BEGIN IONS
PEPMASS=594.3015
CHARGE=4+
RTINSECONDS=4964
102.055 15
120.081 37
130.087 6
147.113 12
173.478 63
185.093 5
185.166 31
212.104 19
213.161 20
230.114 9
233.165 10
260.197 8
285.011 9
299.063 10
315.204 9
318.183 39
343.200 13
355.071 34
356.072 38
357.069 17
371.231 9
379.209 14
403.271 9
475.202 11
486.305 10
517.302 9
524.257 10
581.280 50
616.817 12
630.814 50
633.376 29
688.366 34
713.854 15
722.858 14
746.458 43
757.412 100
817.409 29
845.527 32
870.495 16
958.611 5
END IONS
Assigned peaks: E immonium (102.055) | y1-17 (130.087) | y1 (147.113) | a2 (185.166) | b2 (213.161) | y2 (260.197) | y3-18 (371.231) | y4 (517.302) | b9^2+ (524.257) | b10^2+ (581.280) | b11^2+ (630.814) | y6 (688.366) | b13-18^2+ (713.854) | b13^2+ (722.858) | y7 (817.409)
Proposed peptide: VIEAC(+57.02)HSIHNVPSIEGNQEIK
Confidence: firm, 99%
Not ruled out: none in contention
Mods: carbamidomethylation on C5
Molecular formula: C101H164N30O34S
Calculated monoisotopic mass: 2373.1747 Da
Precursor mass error: +0.9 ppm
Share of listed intensity explained: 34%
Cleavages seen: 10 of 20
Protein match: Reductase, iron-sulfur binding subunit, putative (DVU_1287, Q72CJ6)
Position in protein: 72-92
Organism: Nitratidesulfovibrio vulgaris
Measured neutral mass: 2373.177 Da
Another precursor seems to contribute: ASALVIFPTIR [z=2] - b3 (230.114) | b4 (343.200) | y4 (486.305) | y5 (633.376) | y6 (746.458) | y7 (845.527) | y8 (958.611)

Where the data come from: The material is from Nitratidesulfovibrio vulgaris str. Hildenborough. Sample details: strain: Hildenborough DSM 644; material: whole cell pellet; treatment: no sulfamethoxazole; dose: 0 µM; medium: hydrogen, acetate, sulfate; time: day 31, late stationary phase; extract: tryptic digest of crude extract. The protease here was trypsin. Mass spectrometer Orbitrap Fusion, fragmentation HCD.